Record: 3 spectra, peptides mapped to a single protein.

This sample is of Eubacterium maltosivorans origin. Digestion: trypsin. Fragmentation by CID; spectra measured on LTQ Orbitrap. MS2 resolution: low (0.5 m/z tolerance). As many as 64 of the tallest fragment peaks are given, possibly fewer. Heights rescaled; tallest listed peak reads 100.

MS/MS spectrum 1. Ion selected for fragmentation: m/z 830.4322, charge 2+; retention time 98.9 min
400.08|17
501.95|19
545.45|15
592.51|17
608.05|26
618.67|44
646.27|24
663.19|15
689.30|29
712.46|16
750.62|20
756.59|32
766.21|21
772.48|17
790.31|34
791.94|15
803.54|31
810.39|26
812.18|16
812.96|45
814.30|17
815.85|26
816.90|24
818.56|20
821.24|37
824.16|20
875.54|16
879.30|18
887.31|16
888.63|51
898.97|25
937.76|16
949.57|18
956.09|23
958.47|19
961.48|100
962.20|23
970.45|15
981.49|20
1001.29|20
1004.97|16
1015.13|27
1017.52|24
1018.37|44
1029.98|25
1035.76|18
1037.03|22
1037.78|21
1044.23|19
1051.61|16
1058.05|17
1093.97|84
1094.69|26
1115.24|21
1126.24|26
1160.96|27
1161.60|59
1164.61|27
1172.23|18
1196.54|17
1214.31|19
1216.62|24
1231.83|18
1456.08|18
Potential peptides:
  (-17.03)-QLAEAFENKTVLEGK | very high, 99%
Fragment matches:
* 545.45 = y5
* 646.27 = y6
* 888.63 = y8
* 1017.52 = y9
* 1164.61 = y10
* 618.67 = y11++
* 772.48 = b7
* 1196.54 = b11-H2O
* 821.24 = parent-H2O++

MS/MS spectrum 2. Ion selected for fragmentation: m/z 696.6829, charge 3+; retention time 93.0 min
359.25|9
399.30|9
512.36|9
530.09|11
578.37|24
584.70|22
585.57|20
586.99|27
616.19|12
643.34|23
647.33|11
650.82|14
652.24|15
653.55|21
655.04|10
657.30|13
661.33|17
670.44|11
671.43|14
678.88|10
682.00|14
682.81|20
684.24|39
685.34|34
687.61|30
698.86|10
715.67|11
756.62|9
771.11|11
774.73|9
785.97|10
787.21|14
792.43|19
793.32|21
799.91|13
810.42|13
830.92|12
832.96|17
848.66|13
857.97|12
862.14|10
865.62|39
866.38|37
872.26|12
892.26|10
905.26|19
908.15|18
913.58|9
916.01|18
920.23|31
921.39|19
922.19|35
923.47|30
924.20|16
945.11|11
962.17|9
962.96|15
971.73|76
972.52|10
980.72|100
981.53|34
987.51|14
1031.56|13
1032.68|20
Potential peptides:
  KNDFTWKHDEELADLVK | very high, 99%
Fragment matches:
* 359.25 = y3
* 787.21 = y7
* 584.70 = y10++
* 923.47 = y15++
* 980.72 = y16++
* 920.23 = b7
* 715.67 = b11++
* 922.19 = b15++
* 971.73 = b16++
* 865.62 = y14++ or b14++
* 921.39 = b7 M+1

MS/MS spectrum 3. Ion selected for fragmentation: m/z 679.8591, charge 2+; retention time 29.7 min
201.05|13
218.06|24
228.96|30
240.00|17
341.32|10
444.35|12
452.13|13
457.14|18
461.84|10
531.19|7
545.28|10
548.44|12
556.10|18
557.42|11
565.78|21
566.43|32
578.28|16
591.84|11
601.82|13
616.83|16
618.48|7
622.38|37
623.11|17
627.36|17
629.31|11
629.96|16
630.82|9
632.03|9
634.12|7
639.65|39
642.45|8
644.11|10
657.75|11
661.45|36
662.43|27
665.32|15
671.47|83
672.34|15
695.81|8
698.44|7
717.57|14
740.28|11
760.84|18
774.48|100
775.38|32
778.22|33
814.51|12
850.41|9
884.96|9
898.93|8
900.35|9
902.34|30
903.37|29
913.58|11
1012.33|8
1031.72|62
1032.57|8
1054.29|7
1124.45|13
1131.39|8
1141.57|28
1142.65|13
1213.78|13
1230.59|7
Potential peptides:
  DLVEKGQEIEAK | very high, 99%
Fragment matches:
* 218.06 = y2
* 774.48 = y7
* 902.34 = y8
* 1031.72 = y9
* 565.78 = y10++
* 622.38 = y11++
* 228.96 = b2
* 457.14 = b4
* 642.45 = b6
* 1012.33 = b9
* 1141.57 = b10
* 1124.45 = b10-NH3
* 201.05 = a2 or y2-NH3
* 775.38 = y7 M+1
* 1032.57 = y9 M+1
* 1142.65 = b10 M+1

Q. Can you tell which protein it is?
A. 4-hydroxy-3-methylbut-2-enyl diphosphate reductase (ispH, A0A2A5TA71).

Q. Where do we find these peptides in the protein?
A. KNDFTWKHDEELADLVK (353-369), QLAEAFENKTVLEGK (403-417), DLVEKGQEIEAK (546-557).

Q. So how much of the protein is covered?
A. Of the 730 residues in the protein, the peptides cover 44, or 6%.